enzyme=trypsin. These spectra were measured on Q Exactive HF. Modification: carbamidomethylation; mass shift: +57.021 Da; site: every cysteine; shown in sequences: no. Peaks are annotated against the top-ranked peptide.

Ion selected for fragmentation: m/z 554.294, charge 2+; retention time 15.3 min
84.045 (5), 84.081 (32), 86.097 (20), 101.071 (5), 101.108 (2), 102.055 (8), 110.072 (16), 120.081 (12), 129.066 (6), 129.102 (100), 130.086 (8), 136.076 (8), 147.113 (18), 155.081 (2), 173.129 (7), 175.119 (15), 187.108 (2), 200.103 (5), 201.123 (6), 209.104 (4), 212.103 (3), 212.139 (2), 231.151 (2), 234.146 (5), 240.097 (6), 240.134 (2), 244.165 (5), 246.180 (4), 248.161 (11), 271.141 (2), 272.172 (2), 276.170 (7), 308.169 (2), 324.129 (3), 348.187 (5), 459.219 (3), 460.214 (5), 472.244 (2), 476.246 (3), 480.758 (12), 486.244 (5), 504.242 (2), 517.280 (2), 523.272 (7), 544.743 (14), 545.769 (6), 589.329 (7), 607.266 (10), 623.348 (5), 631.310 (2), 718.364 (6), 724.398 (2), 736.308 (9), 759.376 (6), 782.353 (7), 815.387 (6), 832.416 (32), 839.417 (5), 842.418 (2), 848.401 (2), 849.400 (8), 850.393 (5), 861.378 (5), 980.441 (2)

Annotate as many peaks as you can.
{"y1": 147.113, "y2": 234.146, "y3": 348.187, "y4": 476.246, "y5": 589.329, "y7": 832.416, "y8(2+)": 480.758, "b2": 276.170, "y1-H2O": 129.102, "y1-NH3": 130.086, "y4-NH3": 459.219, "y7-NH3": 815.387, "immonium E-H2O": 84.045, "immonium K-NH3": 84.081, "immonium L/I": 86.097, "immonium Q": 101.071, "immonium K": 101.108, "immonium E": 102.055, "immonium F": 120.081}

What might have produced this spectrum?
FKNELQNSK
Probability: 0.99
Probable co-eluting peptide: AGAADTPEHLK (2+), giving b2 129.066, b3 200.103, b4 271.141, y5 623.348, y6 724.398